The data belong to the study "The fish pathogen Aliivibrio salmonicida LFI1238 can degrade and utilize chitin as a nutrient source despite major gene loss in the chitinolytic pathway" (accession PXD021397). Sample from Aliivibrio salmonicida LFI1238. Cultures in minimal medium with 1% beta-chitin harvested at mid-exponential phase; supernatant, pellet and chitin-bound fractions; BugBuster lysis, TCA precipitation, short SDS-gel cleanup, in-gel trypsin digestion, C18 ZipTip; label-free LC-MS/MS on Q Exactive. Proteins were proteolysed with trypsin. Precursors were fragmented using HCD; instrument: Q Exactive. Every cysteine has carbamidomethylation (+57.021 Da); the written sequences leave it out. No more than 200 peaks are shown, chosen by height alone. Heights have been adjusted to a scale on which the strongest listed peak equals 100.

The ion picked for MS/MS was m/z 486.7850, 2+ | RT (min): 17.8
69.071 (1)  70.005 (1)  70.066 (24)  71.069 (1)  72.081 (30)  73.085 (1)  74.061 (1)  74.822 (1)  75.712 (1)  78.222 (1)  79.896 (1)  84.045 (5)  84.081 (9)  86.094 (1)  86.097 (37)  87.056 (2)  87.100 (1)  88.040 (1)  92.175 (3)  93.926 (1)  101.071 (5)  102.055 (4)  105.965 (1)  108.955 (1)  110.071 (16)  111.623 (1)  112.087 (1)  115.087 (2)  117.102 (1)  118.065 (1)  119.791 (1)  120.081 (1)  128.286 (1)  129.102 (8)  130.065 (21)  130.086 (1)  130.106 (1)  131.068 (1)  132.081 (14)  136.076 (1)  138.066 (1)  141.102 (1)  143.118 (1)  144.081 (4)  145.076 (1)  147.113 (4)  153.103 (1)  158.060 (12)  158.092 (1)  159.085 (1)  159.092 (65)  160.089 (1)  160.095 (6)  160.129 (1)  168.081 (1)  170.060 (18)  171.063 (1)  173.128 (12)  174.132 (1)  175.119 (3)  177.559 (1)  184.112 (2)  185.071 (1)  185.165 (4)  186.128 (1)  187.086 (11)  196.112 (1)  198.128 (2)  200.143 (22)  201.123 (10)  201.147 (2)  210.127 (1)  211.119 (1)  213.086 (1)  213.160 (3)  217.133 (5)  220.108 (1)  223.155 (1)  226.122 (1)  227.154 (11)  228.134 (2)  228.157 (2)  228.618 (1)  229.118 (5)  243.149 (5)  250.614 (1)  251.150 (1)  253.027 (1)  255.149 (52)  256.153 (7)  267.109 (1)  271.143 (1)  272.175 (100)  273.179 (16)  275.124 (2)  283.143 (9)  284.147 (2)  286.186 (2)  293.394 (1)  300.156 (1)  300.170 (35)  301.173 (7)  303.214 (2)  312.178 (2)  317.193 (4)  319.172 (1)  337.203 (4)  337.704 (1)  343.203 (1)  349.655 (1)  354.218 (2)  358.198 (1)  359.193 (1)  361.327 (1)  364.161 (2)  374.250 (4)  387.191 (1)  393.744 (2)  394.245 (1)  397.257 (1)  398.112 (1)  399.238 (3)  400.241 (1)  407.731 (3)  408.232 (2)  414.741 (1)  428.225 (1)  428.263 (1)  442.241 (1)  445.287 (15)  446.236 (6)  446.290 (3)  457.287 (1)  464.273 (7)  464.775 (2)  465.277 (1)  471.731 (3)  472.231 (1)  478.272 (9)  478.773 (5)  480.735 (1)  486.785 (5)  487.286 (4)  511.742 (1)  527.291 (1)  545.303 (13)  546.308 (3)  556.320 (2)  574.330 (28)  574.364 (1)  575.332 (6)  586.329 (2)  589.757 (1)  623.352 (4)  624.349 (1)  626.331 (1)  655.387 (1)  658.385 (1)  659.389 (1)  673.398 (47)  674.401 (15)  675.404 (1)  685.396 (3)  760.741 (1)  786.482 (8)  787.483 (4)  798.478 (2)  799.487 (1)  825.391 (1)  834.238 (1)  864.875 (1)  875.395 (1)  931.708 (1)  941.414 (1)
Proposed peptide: WLVEAARK
Assignment confidence: 0.99
Not ruled out: none
Chemical formula: C45H73N13O11
Mass error: +0.2 ppm
Share of listed intensity explained: 58%
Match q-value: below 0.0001
Protein match: Small ribosomal subunit protein uS7 (rpsG, B6EPR6)
Order not fixed by the main ion series: none
Interpreted peaks: V immonium at 72.08; V immonium isotope at 73.09; E-H2O immonium at 84.05; K-NH3 immonium at 84.08; L/I immonium at 86.10; L/I immonium isotope at 87.10; E immonium at 102.06; R-NH3 immonium at 112.09; y(1)-H2O at 129.10; y(1)-NH3 at 130.09; y(1)-H2O isotope at 130.11; y(1) at 147.11; W immonium at 159.09; W immonium isotope at 160.10; int LV-CO at 185.17; int VE-CO at 201.12; int LV at 213.16; int VE at 229.12; a(2) at 272.18; a(2) isotope at 273.18; y(2)-NH3 at 286.19; int VEA at 300.16; b(2) at 300.17; b(2) isotope at 301.17; y(2) at 303.21; y(6)++ at 337.20; y(6)++ isotope at 337.70; y(3) at 374.25; y(7)++ at 393.74; y(7)++ isotope at 394.25; b(3) at 399.24; b(3) isotope at 400.24; int EAAR at 428.23; y(4)-NH3 at 428.26; y(4) at 445.29; y(4) isotope at 446.29; precursor-NH3++ at 478.27; precursor-NH3++ isotope at 478.77; precursor++ at 486.79; precursor++ isotope at 487.29; y(5)-H2O at 556.32; y(5) at 574.33; y(5) isotope at 575.33; y(6)-H2O at 655.39; y(6) at 673.40; y(6) isotope at 674.40; y(6) 2nd isotope at 675.40; y(7) at 786.48; y(7) isotope at 787.48